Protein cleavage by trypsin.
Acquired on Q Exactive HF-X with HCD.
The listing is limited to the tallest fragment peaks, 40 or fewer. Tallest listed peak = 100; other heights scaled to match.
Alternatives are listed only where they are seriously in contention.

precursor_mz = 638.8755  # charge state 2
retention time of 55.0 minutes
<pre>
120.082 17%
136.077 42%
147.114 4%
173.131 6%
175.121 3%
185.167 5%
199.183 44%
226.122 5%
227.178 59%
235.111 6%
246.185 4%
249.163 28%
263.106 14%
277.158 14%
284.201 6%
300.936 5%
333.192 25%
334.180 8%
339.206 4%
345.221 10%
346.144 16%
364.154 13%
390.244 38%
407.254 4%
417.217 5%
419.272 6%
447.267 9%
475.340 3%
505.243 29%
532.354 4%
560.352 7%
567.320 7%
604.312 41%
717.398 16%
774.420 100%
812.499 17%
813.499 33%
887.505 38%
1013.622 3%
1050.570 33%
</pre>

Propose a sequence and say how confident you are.
LLYIGIVGDTGR (confidence 0.99)

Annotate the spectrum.
m/z 136.077: imm Y
m/z 175.121: y1
m/z 199.183: a2
m/z 227.178: b2
m/z 249.163: internal-LY-CO
m/z 277.158: internal-LY
m/z 284.201: internal-IGI
m/z 333.192: y3
m/z 334.180: internal-YIG
m/z 390.244: b3
m/z 447.267: internal-LYIG
m/z 505.243: y5
m/z 532.354: a5
m/z 560.352: b5
m/z 604.312: y6
m/z 717.398: y7
m/z 774.420: y8
m/z 887.505: y9
m/z 1050.570: y10